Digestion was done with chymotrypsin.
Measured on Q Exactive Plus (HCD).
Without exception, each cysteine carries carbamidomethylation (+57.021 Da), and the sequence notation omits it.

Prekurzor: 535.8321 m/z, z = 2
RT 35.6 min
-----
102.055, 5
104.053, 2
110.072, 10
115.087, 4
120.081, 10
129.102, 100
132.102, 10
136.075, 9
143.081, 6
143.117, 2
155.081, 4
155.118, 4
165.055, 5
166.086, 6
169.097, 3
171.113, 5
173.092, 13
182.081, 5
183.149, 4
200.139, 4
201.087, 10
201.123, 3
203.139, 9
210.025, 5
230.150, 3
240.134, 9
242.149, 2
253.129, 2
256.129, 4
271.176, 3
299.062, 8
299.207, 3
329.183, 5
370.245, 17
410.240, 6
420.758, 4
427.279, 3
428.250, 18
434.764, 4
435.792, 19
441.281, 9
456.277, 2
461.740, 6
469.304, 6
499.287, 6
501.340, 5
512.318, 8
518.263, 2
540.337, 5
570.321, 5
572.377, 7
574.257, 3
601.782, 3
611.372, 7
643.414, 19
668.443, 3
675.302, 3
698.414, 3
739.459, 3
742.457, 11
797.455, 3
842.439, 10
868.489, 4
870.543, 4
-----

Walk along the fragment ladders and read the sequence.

Converting the precursor at m/z 535.8321 (2+) to neutral mass gives 1069.650 Da.

y series, read from the C-terminus, starting from water plus a proton (19.018):
y1 132.102: +113.084 = L/I
y2 203.139: +71.037 = A
y ion 501.340: +298.201 = an unresolved gap
y ion 572.377: +71.037 = A
y ion 643.414: +71.037 = A
From the final y ion to the whole peptide (MH+): 427.24 = an unresolved gap

For the b series, read from the N-terminus and start from a proton (1.007):
b2 201.087: +200.080 = a gap consistent with A + E
b3 329.183: +128.096 = K
b4 428.250: +99.067 = V
b5 499.287: +71.037 = A
b6 570.321: +71.034 = A
b7 698.414: +128.093 = K

Given the precursor mass, the b ion at 698.414 and the y ion at 203.139 break bonds that are 170.11 apart: a gap consistent with A + V, or G + L/I

These singly charged ions give only part of the sequence: {200.080}KVAAK{170.11}AL. L = Leu or Ile.

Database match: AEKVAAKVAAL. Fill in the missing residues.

200.080 = AE (calculated 200.080)
170.11 = VA (calculated 170.106)
Its calculated mass is 1069.650 Da, and the precursor gives 1069.650.

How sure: near certain
Fragment assignments: 132.102 = y1 | 203.139 = y2 | 501.340 = y5 | 572.377 = y6 | 643.414 = y7 | 435.792 = y9++ | 201.087 = b2 | 329.183 = b3 | 428.250 = b4 | 499.287 = b5 | 570.321 = b6 | 698.414 = b7 | 434.764 = b9++ | 427.279 = y9-NH3++ | 410.240 = b4-H2O | 173.092 = a2 | 242.149 = int. VAA | 271.176 = int. AAK | 299.207 = int. KVA | 370.245 = int. KVAA | 102.055 = immonium E